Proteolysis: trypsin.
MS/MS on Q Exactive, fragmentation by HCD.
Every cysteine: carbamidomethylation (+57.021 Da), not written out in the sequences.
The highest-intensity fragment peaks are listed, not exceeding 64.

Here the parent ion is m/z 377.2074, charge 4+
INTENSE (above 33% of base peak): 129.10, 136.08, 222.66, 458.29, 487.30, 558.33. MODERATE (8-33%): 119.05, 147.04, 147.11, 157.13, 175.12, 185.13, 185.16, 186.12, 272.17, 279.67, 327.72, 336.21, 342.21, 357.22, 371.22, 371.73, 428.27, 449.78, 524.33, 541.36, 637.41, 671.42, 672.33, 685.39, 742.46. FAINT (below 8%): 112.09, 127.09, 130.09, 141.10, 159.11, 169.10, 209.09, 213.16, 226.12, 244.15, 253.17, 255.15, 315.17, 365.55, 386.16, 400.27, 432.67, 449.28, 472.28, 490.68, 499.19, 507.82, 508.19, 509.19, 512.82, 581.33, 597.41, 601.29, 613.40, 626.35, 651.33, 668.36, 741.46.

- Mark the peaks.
  y1 at 175.12, y2 at 272.17, y3 at 400.27, y4 at 487.30, y4(2+) at 244.15, y5 at 558.33, y5(2+) at 279.67, y6 at 671.42, y6(2+) at 336.21, y7 at 742.46, y7(2+) at 371.73, y2-NH3 at 255.15, internal-GSVA at 315.17, imm(R-NH3) at 112.09, imm(Y) at 136.08

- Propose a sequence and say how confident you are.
  YNKDGSVAIASKPR
Confidence in the match: firm

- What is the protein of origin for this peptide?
  Succinyl-CoA:3-ketoacid coenzyme A transferase 1, mitochondrial (OXCT1, P55809), residues 174 to 187.

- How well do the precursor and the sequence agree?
  From the calculated m/z, 377.2072, an error of +0.5 ppm follows.

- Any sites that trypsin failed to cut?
  1, namely after K3.

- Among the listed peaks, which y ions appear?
  y1, y2, y3, y4, y5, y6 and y7.